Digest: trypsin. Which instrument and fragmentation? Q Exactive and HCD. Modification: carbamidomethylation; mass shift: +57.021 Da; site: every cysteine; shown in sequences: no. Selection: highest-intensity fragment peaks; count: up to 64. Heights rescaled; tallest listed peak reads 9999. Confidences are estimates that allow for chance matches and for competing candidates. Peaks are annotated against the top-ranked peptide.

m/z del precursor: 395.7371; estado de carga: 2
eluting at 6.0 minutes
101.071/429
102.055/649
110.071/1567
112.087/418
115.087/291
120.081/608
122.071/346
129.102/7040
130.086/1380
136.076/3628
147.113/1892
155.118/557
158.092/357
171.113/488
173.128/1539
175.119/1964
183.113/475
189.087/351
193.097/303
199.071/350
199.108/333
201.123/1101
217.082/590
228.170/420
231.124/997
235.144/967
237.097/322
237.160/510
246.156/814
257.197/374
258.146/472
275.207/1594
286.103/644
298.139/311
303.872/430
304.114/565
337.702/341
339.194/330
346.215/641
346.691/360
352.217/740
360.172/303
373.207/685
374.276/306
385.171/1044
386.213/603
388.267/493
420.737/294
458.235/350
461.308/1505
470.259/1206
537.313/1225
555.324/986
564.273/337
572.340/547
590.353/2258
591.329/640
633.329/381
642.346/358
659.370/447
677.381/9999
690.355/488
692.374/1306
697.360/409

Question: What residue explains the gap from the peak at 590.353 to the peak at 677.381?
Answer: Observed difference: 87.028. Matching residue: serine (S). Residue mass: 87.032.

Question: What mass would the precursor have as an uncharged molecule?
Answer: 789.460 Da, from (m/z − 1.00728) × 2.

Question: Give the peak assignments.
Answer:
- y6, 677.381
- y1-H2O, 129.102
- y5, 590.353
- y1, 147.113
- y2, 275.207
- a2, 173.128
- y4, 461.308
- y1-NH3, 130.086
- b2, 201.123
- immonium E, 102.055
- internal SES-H2O, 286.103
- internal SES, 304.114
- y5-H2O, 572.340
- b2-H2O, 183.113
- y6-H2O, 659.370
- y2-H2O, 257.197
- y6++, 339.194
- y3, 374.276

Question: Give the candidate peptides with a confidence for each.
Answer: ISESVKK
P(correct): 99%

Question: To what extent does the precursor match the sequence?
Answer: m/z (calc) = 395.7371; error = 0.0 ppm.

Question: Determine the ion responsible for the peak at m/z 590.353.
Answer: That's y5 at m/z 590.353, in other words the last 5 residues (ESVKK), charge 1+.